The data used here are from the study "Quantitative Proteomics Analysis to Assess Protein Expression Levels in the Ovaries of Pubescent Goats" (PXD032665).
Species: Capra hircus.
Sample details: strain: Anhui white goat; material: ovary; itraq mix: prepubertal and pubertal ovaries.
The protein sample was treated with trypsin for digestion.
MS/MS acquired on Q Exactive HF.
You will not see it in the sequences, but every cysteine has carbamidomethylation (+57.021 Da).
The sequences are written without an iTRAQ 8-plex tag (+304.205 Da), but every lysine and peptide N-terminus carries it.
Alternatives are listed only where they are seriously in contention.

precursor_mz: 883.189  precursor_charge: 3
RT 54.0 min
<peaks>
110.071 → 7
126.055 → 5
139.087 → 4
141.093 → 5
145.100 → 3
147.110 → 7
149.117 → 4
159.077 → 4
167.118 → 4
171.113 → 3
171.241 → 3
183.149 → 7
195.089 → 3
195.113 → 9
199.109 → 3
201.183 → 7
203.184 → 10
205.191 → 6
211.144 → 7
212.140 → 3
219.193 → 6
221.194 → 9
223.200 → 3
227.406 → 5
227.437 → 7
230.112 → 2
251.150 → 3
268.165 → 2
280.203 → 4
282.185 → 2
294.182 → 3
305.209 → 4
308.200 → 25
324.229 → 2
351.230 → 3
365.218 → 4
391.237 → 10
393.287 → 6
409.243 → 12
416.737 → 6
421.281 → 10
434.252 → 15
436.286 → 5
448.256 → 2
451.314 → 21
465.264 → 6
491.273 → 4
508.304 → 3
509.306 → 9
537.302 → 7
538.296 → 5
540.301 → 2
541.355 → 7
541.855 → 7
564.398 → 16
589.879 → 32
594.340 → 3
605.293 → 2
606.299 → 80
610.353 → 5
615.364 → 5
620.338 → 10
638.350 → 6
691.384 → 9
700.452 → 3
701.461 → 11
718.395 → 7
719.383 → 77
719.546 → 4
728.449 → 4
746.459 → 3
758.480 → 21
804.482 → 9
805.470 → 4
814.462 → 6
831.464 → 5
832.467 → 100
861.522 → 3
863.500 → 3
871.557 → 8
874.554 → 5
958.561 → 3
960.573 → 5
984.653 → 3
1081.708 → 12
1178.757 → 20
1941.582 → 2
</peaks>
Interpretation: EGDIIPPLTGATPPLIGHLK
P(correct): 0.99
Modified residues: only the fixed ones; Formula: C108[13C]14H203N29[15N]2O33; Theoretical neutral mass: 2646.5570 Da; Matched intensity: 66%; Cleavages seen: 13 of 19; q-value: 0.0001; Order not shown by the fragments: P6-T12
Peaks accounted for:
- 110.071: immonium H
- 159.077: internal TG
- 167.118: internal PP-CO
- 171.113: internal IG
- 183.149: internal IP-CO
- 195.113: internal PP
- 211.144: internal IP
- 230.112: internal TGA
- 251.150: internal HL
- 305.209: cleaved tag
- 351.230: y3^2
- 409.243: internal PPLT
- 421.281: internal IIPP
- 434.252: b1
- 436.286: y5^2
- 451.314: y1
- 491.273: b2
- 537.302: internal PPLTGA
- 541.355: y7^2
- 541.855: y7^2 iso1
- 564.398: y2
- 589.879: y8^2
- 606.299: b3
- 691.384: a4
- 701.461: y3
- 719.383: b4
- 758.480: y4
- 814.462: b5-H2O
- 832.467: b5
- 871.557: y5
- 984.653: y6
- 1081.708: y7
- 1178.757: y8